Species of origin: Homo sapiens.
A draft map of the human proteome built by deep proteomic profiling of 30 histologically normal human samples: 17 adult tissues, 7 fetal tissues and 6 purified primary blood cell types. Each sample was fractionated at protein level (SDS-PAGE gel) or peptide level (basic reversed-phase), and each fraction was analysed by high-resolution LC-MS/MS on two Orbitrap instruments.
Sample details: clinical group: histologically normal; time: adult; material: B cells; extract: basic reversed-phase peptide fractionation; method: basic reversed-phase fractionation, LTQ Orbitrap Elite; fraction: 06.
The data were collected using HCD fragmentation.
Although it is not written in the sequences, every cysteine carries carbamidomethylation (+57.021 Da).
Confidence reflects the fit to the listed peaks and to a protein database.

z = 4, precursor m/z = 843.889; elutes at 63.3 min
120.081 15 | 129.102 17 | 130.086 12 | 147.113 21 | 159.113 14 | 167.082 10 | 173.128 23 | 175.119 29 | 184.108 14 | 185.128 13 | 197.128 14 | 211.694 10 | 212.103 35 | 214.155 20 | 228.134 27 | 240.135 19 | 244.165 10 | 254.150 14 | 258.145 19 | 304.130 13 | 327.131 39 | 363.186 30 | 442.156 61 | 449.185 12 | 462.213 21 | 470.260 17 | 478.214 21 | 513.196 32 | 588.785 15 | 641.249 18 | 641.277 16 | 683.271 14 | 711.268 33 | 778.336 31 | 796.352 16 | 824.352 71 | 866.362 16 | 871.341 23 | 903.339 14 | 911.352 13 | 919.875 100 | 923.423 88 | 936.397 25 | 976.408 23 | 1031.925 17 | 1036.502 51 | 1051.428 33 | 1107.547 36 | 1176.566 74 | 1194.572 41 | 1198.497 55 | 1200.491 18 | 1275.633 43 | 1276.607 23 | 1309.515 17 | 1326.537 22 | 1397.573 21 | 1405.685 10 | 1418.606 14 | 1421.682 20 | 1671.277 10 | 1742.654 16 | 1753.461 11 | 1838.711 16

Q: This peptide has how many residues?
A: Residues: 30.

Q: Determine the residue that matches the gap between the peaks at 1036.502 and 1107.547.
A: Observed 71.045, residue mass 71.037, matched to alanine (A).

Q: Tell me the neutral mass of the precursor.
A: That works out to 3371.527 Da: (m/z − 1.00728) × 4.

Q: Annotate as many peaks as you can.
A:
mz,ion
120.081,immonium F
129.102,y1-H2O
130.086,y1-NH3
147.113,y1
184.108,int(PN-CO)
185.128,int(IA)
212.103,int(PN)
228.134,int(VQ)
258.145,y2-H2O
327.131,int(PND)
363.186,y3
442.156,b4-H2O
462.213,b8²⁺
478.214,y4
513.196,int(PNDDA)
588.785,b11-H2O²⁺
641.249,int(PNDDAQ)
641.277,y5
683.271,a6
711.268,b6
778.336,y6
796.352,a7
824.352,b7
871.341,y15²⁺
911.352,y16-NH3²⁺
919.875,y16²⁺
923.423,b8
936.397,y8
976.408,y17²⁺
1031.925,y18-NH3²⁺
1036.502,b9
1051.428,y9
1107.547,b10
1176.566,b11-H2O
1194.572,b11
1198.497,y10
1275.633,b12-H2O
1276.607,b12-NH3
1309.515,y11-NH3
1326.537,y11
1397.573,y12
1421.682,b13
1838.711,y16

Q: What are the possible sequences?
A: SDEQNHLVIASVQLPNDDAQFDASHYDSEK
Chance of being right: 0.99

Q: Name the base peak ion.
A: m/z 919.875 is identified as y16²⁺, representing the last 16 residues (PNDDAQFDASHYDSEK), charge 2+.

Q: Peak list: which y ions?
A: y1, y3, y4, y5, y6, y8, y9, y10, y11, y12, y15, y16 and y17.

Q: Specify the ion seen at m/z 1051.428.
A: The ion y9 accounts for m/z 1051.428: the last 9 residues (DASHYDSEK), charge 1+.

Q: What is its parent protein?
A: Histone-binding protein RBBP4 (RBBP4, Q09028), residues 73 to 102.